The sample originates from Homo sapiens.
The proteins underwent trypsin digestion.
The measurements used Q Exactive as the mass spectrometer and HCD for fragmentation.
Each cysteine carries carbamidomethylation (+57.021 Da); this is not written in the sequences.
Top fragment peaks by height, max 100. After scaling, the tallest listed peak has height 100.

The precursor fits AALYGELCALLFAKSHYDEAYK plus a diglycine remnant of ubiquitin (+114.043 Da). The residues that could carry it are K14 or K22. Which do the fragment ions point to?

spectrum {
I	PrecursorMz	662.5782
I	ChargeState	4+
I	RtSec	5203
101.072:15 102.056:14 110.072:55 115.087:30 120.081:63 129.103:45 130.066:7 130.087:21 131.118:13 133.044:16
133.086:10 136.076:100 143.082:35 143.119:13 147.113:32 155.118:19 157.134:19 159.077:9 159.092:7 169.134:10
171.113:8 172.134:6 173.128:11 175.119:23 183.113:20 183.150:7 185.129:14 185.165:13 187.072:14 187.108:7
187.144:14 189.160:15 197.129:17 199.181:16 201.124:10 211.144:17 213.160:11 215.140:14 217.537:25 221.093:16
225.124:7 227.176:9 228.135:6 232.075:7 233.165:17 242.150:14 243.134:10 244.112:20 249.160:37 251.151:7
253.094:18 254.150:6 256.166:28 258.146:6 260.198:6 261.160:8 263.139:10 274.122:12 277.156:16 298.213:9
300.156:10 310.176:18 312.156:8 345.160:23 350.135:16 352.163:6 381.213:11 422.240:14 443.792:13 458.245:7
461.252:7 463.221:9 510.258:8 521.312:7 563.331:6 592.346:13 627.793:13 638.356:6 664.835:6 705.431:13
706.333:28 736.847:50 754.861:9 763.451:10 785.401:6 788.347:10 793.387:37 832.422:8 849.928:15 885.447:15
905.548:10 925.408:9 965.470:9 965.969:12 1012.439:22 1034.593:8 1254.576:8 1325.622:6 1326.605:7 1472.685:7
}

The site of modification is K14; the peptide is AALYGELCALLFAK(+114.04)SHYDEAYK. Judged by y1 at 147.113, y2 at 310.176 and y8 at 1012.439, the fit is to K14 and not to K22.

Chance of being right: 99%
Peaks accounted for:
| m/z | ion |
|---|---|
| 102.056 | Imm-E |
| 110.072 | Imm-H |
| 115.087 | a2 |
| 120.081 | Imm-F |
| 129.103 | y1-H2O |
| 130.087 | y1-NH3 |
| 133.044 | Imm-C(cam) |
| 136.076 | Imm-Y |
| 143.082 | b2 |
| 147.113 | y1 |
| 256.166 | b3 |
| 298.213 | int. ALL |
| 300.156 | int. GEL |
| 310.176 | y2 |
| 345.160 | int. LCA |
| 350.135 | int. YGE |
| 381.213 | y3 |
| 458.245 | b5-H2O |
| 461.252 | int. FAK(+114.04) |
| 463.221 | int. LYGE |
| 510.258 | y4 |
| 627.793 | y9^2 |
| 736.847 | y11^2 |
| 788.347 | y6 |
| 793.387 | y12^2 |
| 849.928 | y13^2 |
| 885.447 | y14^2 |
| 925.408 | y7 |
| 965.470 | y15^2 |
| 965.969 | y15^2 isotope |
| 1012.439 | y8 |
| 1254.576 | y9 |
| 1325.622 | y10 |
| 1472.685 | y11 |